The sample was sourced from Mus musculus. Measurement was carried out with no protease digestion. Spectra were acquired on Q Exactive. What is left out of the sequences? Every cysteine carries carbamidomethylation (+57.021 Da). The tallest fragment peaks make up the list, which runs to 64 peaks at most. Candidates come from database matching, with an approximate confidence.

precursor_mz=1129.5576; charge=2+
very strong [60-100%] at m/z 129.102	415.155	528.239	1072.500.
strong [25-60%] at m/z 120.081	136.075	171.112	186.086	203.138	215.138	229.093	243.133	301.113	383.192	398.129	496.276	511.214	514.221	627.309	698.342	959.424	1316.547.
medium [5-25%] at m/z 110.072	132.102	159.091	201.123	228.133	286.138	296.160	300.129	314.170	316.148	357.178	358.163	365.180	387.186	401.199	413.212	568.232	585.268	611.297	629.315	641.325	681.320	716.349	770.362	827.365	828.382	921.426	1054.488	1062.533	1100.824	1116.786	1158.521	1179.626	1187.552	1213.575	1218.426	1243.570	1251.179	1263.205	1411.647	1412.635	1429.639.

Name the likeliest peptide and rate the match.
#1 EIASLDSENIDEILNNADVAL - very strong, 99%

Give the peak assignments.
132.102 is y1 | 203.138 is y2 | 215.138 is a2 | 243.133 is b2 | 286.138 is internal ADV | 296.160 is b3-H2O | 300.129 is internal NNA | 301.113 is internal NAD | 314.170 is b3 | 316.148 is internal SLD | 357.178 is internal ENI | 383.192 is b4-H2O | 387.186 is internal ASLD | 401.199 is b4 | 413.212 is internal LNNA | 415.155 is internal NNAD | 496.276 is b5-H2O | 611.297 is b6-H2O | 629.315 is b6 | 698.342 is b7-H2O | 716.349 is b7 | 827.365 is b8-H2O | 959.424 is b9 | 1054.488 is b10-H2O | 1072.500 is b10 | 1187.552 is b11 | 1411.647 is b13-H2O | 1412.635 is b13-NH3

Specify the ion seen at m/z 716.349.
m/z 716.349 = b7; the first 7 residues (EIASLDS), charge 1+.

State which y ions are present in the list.
y1 and y2.